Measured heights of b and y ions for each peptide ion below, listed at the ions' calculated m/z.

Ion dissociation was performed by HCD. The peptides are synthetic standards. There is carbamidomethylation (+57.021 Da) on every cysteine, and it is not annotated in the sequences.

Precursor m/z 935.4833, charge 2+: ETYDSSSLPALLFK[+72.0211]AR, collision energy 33
(175.119,8%) y1
(231.098,4%) b2
(246.156,2%) y2
(394.161,1%) b3
(446.272,5%) y3
(494.303,2%) y8(2+)
(509.188,2%) b4
(593.341,8%) y4
(596.220,2%) b5
(706.425,9%) y5
(819.509,5%) y6
(890.546,4%) y7
(987.599,100%) y8
(1100.683,12%) y9
(1187.715,14%) y10
(1274.747,13%) y11
(1361.779,9%) y12
(1476.806,8%) y13
(1639.869,1%) y14

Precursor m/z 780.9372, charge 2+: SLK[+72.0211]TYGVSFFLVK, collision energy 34
(147.113,36%) y1
(201.123,31%) b2
(246.181,26%) y2
(359.265,25%) y3
(401.239,100%) b3
(502.287,15%) b4
(506.334,36%) y4
(653.402,21%) y5
(740.434,45%) y6
(839.503,16%) y7
(896.524,79%) y8
(1059.587,86%) y9
(1160.635,90%) y10
(1360.751,17%) y11

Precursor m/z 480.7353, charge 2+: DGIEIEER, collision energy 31
(173.056,100%) b2
(175.119,45%) y1
(286.140,23%) b3
(304.162,27%) y2
(394.711,1%) y6(2+)
(415.182,12%) b4
(433.204,39%) y3
(528.266,5%) b5
(546.288,63%) y4
(657.309,11%) b6
(675.331,63%) y5
(788.415,70%) y6
(845.436,2%) y7

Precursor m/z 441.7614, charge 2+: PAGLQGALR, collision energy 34
(169.097,27%) b2
(175.119,24%) y1
(226.119,32%) b3
(272.664,1%) y5(2+)
(288.203,3%) y2
(339.203,4%) b4
(359.240,2%) y3
(416.262,24%) y4
(467.261,1%) b5
(544.320,31%) y5
(657.404,11%) y6
(714.426,86%) y7
(785.463,100%) y8

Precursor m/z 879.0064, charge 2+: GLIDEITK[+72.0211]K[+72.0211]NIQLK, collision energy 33
(147.113,65%) y1
(171.113,33%) b2
(260.197,36%) y2
(284.197,14%) b3
(388.255,30%) y3
(399.224,10%) b4
(501.340,31%) y4
(528.266,15%) b5
(615.377,45%) y9(2+)
(615.382,45%) y5
(815.499,62%) y6
(942.514,15%) b8
(1015.615,43%) y7
(1116.662,100%) y8
(1229.746,31%) y9
(1358.789,17%) y10
(1473.816,29%) y11

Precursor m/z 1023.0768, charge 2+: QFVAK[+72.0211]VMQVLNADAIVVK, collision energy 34
(147.113,26%) y1
(246.181,31%) y2
(276.134,87%) b2
(345.250,45%) y3
(375.203,100%) b3
(446.240,43%) b4
(458.334,23%) y4
(529.371,41%) y5
(552.299,4%) b9(2+)
(644.398,24%) y6
(646.356,36%) b5
(700.403,8%) y13(2+)
(715.435,21%) y7
(745.424,19%) b6
(829.478,38%) y8
(876.465,7%) b7
(942.562,60%) y9
(1004.523,12%) b8
(1041.630,39%) y10
(1103.592,10%) b9
(1169.689,33%) y11
(1216.676,2%) b10
(1300.729,91%) y12
(1399.798,56%) y13
(1599.914,20%) y14
(1670.951,20%) y15
(1770.019,5%) y16

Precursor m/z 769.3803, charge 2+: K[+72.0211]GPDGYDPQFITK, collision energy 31
(147.113,36%) y1
(248.160,36%) y2
(258.145,80%) b2
(355.198,29%) b3
(361.245,10%) y3
(451.698,1%) b8(2+)
(506.261,2%) y8(2+)
(527.246,18%) b5
(592.285,2%) y10(2+)
(636.372,6%) y5
(640.812,15%) y11(2+)
(645.804,39%) b11(2+)
(669.322,13%) y12(2+)
(690.309,16%) b6
(696.328,7%) b12(2+)
(733.424,100%) y6
(805.336,11%) b7
(848.451,29%) y7
(1011.515,5%) y8
(1030.448,5%) b9
(1068.536,33%) y9
(1183.563,14%) y10
(1280.616,10%) y11
(1290.600,8%) b11
(1337.637,16%) y12

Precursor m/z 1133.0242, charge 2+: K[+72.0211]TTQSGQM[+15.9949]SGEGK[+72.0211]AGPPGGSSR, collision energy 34
(175.119,24%) y1
(302.171,15%) b2
(403.219,12%) b3
(560.279,24%) y6
(618.309,14%) b5
(657.331,63%) y7
(714.353,100%) y8
(785.390,49%) y9
(1042.528,41%) y11
(1228.592,24%) y13
(1315.624,45%) y14

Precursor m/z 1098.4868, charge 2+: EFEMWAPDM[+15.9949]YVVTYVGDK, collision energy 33
(147.113,28%) y1
(262.140,20%) y2
(277.118,73%) b2
(319.161,61%) y3
(406.161,95%) b3
(418.230,45%) y4
(537.201,7%) b4
(581.293,59%) y5
(682.341,100%) y6
(701.832,7%) y12(2+)
(723.281,10%) b5
(781.409,71%) y7
(794.318,13%) b6
(880.477,24%) y8
(1043.541,19%) y9
(1190.576,7%) y10
(1305.603,6%) y11
(1402.656,31%) y12
(1473.693,15%) y13

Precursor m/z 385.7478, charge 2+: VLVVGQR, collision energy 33
(175.119,27%) y1
(213.160,41%) b2
(303.178,4%) y2
(360.199,24%) y3
(459.267,52%) y4
(558.336,100%) y5
(671.420,19%) y6

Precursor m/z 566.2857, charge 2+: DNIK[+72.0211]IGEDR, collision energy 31
(175.119,51%) y1
(230.077,100%) b2
(290.146,29%) y2
(343.161,21%) b3
(395.209,6%) y6(2+)
(419.188,4%) y3
(451.751,6%) y7(2+)
(476.210,81%) y4
(543.277,16%) b4
(589.294,94%) y5
(656.361,2%) b5
(789.410,95%) y6

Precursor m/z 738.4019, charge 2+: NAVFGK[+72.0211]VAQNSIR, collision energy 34
(175.119,60%) y1
(186.087,48%) b2
(285.156,60%) b3
(288.203,6%) y2
(375.235,18%) y3
(489.278,7%) y4
(617.337,13%) y5
(688.374,45%) y6
(689.362,10%) b6
(787.442,37%) y7
(788.430,12%) b7
(987.558,12%) y8
(1044.580,72%) y9
(1191.648,100%) y10
(1290.716,9%) y11

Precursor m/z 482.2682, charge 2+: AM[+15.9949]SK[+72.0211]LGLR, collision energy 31
(175.119,16%) y1
(219.080,26%) b2
(288.203,4%) y2
(306.112,5%) b3
(329.716,1%) y5(2+)
(345.224,35%) y3
(373.232,3%) y6(2+)
(446.750,8%) y7(2+)
(458.309,34%) y4
(506.228,2%) b4
(619.312,1%) b5
(658.425,18%) y5
(676.333,1%) b6
(745.457,100%) y6
(789.417,1%) b7
(892.492,2%) y7

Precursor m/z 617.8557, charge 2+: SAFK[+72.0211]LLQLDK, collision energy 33
(147.113,33%) y1
(159.076,23%) b2
(262.140,21%) y2
(306.145,7%) b3
(375.224,27%) y3
(465.287,9%) y7(2+)
(487.289,9%) b8(2+)
(503.282,22%) y4
(506.261,13%) b4
(538.821,19%) y8(2+)
(616.366,52%) y5
(619.345,5%) b5
(729.451,100%) y6
(929.567,50%) y7
(1076.635,32%) y8